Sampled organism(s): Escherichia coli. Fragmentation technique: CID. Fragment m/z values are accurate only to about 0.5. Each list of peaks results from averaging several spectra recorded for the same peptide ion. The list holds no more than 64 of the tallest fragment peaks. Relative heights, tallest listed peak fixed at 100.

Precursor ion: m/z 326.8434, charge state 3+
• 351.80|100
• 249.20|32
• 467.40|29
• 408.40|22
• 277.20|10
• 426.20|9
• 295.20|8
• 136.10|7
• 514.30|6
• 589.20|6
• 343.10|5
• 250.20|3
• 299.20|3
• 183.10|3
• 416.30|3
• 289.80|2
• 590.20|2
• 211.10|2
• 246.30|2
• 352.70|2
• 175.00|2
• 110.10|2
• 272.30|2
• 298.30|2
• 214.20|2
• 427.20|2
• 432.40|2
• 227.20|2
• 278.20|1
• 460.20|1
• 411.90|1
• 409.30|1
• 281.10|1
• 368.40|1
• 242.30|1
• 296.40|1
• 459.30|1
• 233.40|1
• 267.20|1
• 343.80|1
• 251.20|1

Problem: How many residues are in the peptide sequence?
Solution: 7 residues long.

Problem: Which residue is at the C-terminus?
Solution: R = arginine.

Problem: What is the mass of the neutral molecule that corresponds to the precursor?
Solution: From (m/z − 1.00728) × 3 we get 977.508 Da.

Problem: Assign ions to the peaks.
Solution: 426.20 [y3 +NHR] | 589.20 [y4 +Y] | 351.80 [y5++ +I] | 408.40 [y6++ +I] | 249.20 [a2] | 277.20 [b2 or b4++] | 427.20 [y3 iso1] | 590.20 [y4 iso1]

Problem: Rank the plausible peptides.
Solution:
1. YIIYNHR (near certain)

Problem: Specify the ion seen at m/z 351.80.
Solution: You are looking at y5++ at m/z 351.80, which corresponds to the last 5 residues (IYNHR), charge 2+.

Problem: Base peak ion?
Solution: m/z 351.80 represents y5++, namely the last 5 residues (IYNHR), charge 2+.